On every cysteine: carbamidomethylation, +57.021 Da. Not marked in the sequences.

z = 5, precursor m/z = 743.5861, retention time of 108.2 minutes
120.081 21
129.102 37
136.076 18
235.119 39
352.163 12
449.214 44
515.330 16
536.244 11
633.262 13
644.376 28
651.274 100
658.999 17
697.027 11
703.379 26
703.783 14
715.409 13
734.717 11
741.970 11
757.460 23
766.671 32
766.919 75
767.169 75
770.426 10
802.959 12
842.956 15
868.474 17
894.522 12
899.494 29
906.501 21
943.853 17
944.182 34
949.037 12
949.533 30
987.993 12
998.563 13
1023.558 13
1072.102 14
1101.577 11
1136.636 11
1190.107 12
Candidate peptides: {"DSPHVDPHNLAEMKFVVLEQKYLEHLEAGRVL": "strong, 90%"}
Modified residues: none | Calculated monoisotopic mass: 3712.9036 Da | Precursor mass error: -2.5 ppm | Matched intensity: 48% | Backbone bonds with an ion: 14 of 31 | Source protein: WD repeat-containing protein 26 (LOC113497806, A0A7E5VZ16) | Protein positions: 101-132 | Organism: Trichoplusia ni | Precursor neutral mass: 3712.894 Da | Order not fixed by the main ion series: D1-V5, P7-H8, N9-K14, E19-Y22, A28-L32
Fragment ions:
120.081 21 immonium F
129.102 37 ?
136.076 18 immonium Y
235.119 39 ?
352.163 12 internal HVD
449.214 44 internal PHVD
515.330 16 y5
536.244 11 b5
633.262 13 b6-H2O
644.376 28 y6
651.274 100 b6
658.999 17 ?
697.027 11 ?
703.379 26 ?
703.783 14 ?
715.409 13 ?
734.717 11 ?
741.970 11 ?
757.460 23 y7
766.671 32 ?
766.919 75 ?
767.169 75 ?
770.426 10 ?
802.959 12 ?
842.956 15 y14++
868.474 17 ?
894.522 12 y8
899.494 29 y15++
906.501 21 ?
943.853 17 y24+++
944.182 34 y24+++ isotope
949.037 12 y16++
949.533 30 ?
987.993 12 ?
998.563 13 y17++
1023.558 13 y9
1072.102 14 y18++
1101.577 11 ?
1136.636 11 y10
1190.107 12 ?

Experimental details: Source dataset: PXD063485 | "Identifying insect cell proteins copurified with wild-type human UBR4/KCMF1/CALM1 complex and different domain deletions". The sample under study is from Trichoplusia ni. The sample: strain: High Five cells; material: purified recombinant human UBR4/KCMF1/CALM1 complex with copurified insect proteins; extract: HisTrap affinity and size-exclusion purification. enzyme=Asp-N. For these measurements the instrument was Orbitrap Exploris 480 and fragmentation was done by HCD.